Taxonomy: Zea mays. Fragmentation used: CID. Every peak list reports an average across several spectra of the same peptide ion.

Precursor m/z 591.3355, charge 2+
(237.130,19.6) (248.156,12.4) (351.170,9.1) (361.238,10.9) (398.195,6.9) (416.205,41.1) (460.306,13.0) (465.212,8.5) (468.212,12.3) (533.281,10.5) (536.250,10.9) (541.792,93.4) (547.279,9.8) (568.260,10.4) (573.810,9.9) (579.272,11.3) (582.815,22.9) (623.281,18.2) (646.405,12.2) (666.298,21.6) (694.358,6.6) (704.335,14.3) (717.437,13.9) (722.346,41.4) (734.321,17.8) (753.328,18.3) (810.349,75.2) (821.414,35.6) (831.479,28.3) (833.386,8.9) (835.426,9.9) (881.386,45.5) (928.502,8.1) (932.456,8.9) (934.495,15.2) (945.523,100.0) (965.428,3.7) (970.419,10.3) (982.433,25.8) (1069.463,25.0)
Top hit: VHNNASVVLTK
Confidence in the match: 0.99
Modifications: none | Molecular formula: C51H88N16O16 | Share of listed intensity explained: 58%
Matched peaks: 248.156 is y2, 361.238 is y3, 460.306 is y4, 646.405 is y6, 717.437 is y7, 831.479 is y8, 945.523 is y9, 541.792 is y10(2+), 237.130 is b2, 351.170 is b3, 465.212 is b4, 536.250 is b5, 623.281 is b6, 722.346 is b7, 821.414 is b8, 934.495 is b9, 928.502 is y9-17, 533.281 is y10-17(2+), 704.335 is b7-18, 694.358 is a7, 582.815 is p-17(2+)